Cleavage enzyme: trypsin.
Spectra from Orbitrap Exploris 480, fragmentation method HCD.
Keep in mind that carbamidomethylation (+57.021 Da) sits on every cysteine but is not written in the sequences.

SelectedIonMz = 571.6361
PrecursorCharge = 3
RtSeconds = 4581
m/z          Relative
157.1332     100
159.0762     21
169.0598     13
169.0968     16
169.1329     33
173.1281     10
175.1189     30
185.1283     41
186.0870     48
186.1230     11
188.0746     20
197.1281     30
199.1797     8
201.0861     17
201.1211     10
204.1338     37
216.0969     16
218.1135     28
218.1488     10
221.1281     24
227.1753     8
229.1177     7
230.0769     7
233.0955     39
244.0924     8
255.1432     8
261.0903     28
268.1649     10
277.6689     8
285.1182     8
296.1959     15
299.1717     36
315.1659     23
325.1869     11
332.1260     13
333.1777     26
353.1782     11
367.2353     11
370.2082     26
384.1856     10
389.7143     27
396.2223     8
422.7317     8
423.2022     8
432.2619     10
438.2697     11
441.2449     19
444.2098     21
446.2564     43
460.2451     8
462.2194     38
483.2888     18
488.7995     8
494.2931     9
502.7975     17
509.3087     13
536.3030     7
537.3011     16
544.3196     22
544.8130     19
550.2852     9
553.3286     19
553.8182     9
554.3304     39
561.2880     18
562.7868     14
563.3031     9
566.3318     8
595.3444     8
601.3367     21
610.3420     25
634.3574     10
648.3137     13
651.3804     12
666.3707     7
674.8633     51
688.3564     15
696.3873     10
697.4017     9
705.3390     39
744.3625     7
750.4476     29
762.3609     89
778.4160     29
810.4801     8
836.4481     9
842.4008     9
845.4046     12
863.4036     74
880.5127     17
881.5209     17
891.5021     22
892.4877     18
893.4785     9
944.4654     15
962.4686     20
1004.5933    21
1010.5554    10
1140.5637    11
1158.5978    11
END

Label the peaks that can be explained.
199.1797 = a2 | 201.0861 = y2-NH3 | 218.1135 = y2 | 227.1753 = b2 | 389.7143 = b6^2 | 446.2564 = b7^2 | 502.7975 = b8^2 | 544.3196 = b9-H2O^2 | 544.8130 = b9-NH3^2 | 601.3367 = b10-H2O^2 | 610.3420 = b10^2 | 674.8633 = b11^2 | 778.4160 = b6 | 891.5021 = b7 | 1004.5933 = b8

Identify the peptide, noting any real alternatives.
LLREEHLLTNEFAQ [secure, 99%]

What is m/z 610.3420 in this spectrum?
Ion b10^2 is the peak at m/z 610.3420: the first 10 residues (LLREEHLLTN), charge 2+.

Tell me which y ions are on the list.
y2.